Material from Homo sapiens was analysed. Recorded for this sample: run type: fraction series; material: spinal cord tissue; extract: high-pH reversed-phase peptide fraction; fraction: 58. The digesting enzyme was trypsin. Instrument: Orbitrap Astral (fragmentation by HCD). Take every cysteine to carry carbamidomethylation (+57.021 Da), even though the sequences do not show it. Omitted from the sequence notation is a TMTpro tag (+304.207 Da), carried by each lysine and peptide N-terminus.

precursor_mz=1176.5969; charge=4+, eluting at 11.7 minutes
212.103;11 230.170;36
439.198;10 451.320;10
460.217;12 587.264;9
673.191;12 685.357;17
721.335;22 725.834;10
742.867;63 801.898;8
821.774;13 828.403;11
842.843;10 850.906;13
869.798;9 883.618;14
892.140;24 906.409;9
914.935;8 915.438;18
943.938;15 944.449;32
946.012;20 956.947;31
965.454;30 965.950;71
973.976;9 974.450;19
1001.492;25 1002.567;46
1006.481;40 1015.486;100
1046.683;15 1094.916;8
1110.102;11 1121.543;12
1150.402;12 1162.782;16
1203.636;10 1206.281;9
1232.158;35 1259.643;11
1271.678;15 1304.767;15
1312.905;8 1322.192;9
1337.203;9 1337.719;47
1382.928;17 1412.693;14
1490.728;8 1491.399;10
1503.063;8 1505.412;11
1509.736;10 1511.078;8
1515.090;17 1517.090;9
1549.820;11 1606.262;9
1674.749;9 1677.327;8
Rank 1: GDEDTKDDSEETVPNPFSQLTDQELEEYKK, probability 99%
PTMs: only the fixed ones | Chemical formula: C179[13C]28H324N40[15N]8O74 | Theoretical neutral mass: 4702.3768 Da | Mass error: -3.9 ppm | Order taken from the database: G1-D4, T5-D7, S9-E10, P14-N15, P16-F17, S18-Q19, T21-L25
Interpreted peaks: int PN (212.103), y1 (451.320), int PFSQ (460.217), b7^2 (685.357), b4 (721.335), b8^2 (742.867), y15^3 (821.774), b10^2 (850.906), y2 (883.618), y17^3 (892.140), b11-18^2 (906.409), b11^2 (915.438), y10^2 (946.012), b12-18^2 (956.947), b12^2 (965.950), y11^2 (1002.567), b13-18^2 (1006.481), b13^2 (1015.486), y3 (1046.683), y13^2 (1110.102), y15^2 (1232.158), y5 (1304.767), y17^2 (1337.719)